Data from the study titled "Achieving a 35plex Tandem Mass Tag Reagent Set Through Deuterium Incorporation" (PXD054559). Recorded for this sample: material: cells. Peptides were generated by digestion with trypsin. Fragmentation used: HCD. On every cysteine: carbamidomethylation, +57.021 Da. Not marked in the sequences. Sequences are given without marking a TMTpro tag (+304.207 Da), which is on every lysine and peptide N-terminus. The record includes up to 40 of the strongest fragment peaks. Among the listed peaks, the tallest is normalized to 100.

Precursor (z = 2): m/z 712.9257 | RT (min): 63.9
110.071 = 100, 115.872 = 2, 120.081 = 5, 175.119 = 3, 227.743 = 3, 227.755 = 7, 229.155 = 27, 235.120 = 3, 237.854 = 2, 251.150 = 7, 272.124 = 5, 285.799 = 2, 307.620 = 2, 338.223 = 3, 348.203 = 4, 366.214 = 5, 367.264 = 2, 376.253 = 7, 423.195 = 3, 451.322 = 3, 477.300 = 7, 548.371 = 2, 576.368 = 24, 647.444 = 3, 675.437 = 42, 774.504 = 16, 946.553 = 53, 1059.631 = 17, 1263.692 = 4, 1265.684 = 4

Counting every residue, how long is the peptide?
The peptide is 11 residues long.

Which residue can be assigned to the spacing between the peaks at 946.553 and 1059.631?
The match is leucine or isoleucine (L/I): gap 113.078, residue mass 113.084.

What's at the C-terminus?
The residue is leucine or isoleucine (L/I).

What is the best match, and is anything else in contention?
ATVVVGDLHPL - 99%

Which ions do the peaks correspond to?
229.155 y2; 366.214 y3; 376.253 b1; 477.300 b2; 576.368 b3; 675.437 b4; 774.504 b5; 946.553 b7; 1059.631 b8; 348.203 y3-H2O; 548.371 a3; 647.444 a4; 235.120 internal HP; 251.150 internal LH; 272.124 internal VGD; 110.071 H immonium

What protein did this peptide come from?
Ribosome biogenesis protein SLX9 homolog (SLX9, Q9NSI2), residues 137 to 147.

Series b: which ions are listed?
b1, b2, b3, b4, b5, b7 and b8.

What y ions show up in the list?
y2 and y3.